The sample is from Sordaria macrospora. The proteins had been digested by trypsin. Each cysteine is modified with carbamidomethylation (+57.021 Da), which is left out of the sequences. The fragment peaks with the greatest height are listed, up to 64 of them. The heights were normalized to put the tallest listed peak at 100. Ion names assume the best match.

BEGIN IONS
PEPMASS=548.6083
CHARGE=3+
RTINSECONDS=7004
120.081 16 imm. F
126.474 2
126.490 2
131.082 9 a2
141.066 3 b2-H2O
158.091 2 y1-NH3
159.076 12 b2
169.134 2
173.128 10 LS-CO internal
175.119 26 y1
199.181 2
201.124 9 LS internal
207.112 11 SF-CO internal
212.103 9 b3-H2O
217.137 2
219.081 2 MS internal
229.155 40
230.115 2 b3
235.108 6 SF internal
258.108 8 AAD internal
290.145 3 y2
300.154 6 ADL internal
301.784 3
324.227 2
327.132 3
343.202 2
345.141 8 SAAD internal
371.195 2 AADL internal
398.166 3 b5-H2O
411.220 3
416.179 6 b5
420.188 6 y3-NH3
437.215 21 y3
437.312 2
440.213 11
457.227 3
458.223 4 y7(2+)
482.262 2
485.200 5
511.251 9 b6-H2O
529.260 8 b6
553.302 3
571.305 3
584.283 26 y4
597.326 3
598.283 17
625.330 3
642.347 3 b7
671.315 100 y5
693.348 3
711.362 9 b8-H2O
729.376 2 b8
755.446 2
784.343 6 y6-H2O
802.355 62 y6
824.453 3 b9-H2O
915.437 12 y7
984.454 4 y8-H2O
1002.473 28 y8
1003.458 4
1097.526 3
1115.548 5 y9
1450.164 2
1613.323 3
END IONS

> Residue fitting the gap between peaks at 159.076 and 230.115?
The separation is 71.039, consistent with alanine (A) at residue mass 71.037.

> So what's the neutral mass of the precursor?
In daltons, 1642.803, from (m/z − 1.00728) × 3.

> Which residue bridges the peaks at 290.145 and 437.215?
The residue matching the gap of 147.070 is phenylalanine (F), residue mass 147.068.

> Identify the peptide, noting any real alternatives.
ASAADLLSLMSFFDR 0.98

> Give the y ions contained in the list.
y1, y2, y3, y4, y5, y6, y7, y8 and y9.